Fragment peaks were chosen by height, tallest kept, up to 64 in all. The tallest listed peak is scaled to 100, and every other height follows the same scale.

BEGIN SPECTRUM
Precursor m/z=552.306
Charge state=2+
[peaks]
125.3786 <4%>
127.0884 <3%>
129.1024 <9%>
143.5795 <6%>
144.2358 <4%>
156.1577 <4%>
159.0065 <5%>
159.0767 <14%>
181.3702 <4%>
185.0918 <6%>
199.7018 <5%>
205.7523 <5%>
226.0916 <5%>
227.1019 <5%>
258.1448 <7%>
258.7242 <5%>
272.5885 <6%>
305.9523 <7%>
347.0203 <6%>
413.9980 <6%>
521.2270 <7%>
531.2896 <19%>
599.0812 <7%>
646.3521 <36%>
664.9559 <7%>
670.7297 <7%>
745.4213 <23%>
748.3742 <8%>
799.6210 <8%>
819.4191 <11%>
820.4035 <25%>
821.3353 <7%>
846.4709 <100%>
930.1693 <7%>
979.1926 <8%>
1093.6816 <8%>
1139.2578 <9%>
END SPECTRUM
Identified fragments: y6 (646.3521), y7 +V (745.4213), y8 +T (846.4709), b2 +SA (159.0767), b3 +V (258.1448), y1-H2O (129.1024)
Top candidate: SAVTVNSNLAK
Reliability: 90%
Modifications: none | Chemical formula: C46H82N14O17 | Calculated mass: 1102.5982 Da | Bonds covered: 4 of 10 | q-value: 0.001 | Measured neutral mass: 1102.597 Da | Order not shown by the fragments: S1-A2, N6-K11

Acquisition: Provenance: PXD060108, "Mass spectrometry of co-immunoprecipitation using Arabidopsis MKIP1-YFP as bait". This one is from Arabidopsis thaliana. Experimental condition: strain: Col-0; extract: anti-YFP co-immunoprecipitate. Peptides were produced with trypsin as the protease. Instrument of acquisition: Q Exactive. Note that fragments of known charge are reported as if singly charged.